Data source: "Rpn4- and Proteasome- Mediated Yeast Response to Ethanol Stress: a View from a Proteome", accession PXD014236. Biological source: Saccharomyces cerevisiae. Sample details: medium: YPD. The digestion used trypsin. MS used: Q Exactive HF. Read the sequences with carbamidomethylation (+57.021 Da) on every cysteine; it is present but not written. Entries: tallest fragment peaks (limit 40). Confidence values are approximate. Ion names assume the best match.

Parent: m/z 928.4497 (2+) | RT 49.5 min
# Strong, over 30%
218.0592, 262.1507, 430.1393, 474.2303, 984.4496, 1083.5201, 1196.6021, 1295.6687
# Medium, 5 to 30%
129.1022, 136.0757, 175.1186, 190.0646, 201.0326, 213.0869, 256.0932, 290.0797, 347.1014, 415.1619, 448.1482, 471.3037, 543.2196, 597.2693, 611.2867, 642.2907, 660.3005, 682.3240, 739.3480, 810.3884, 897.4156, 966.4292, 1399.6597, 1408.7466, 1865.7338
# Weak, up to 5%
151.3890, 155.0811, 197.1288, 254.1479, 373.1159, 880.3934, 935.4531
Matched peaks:
y1+ 175.12
a2+ 190.06
int. PD 213.09
b2+ 218.06
y2+ 262.15
int. CE 290.08
b3+ 347.10
b4-H2O+ 430.14
b4+ 448.15
y4+ 474.23
b5-H2O+ 543.22
y5+ 611.29
b6-H2O+ 642.29
b6+ 660.30
y6+ 682.32
y7+ 739.35
y8+ 810.39
y9-NH3+ 880.39
y9+ 897.42
y10-H2O+ 966.43
y10+ 984.45
y11+ 1083.52
y12+ 1196.60
y13+ 1295.67
y14+ 1408.75
Assignment: GCETIVLVSSAGAHPDSR, 99%
Modifications: only the fixed ones
Elemental formula: C76H126N24O28S
Error: -2.5 ppm
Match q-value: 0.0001
Protein match: Protein FMP52, mitochondrial (FMP52, P40008)
Observed mass: 1854.885 Da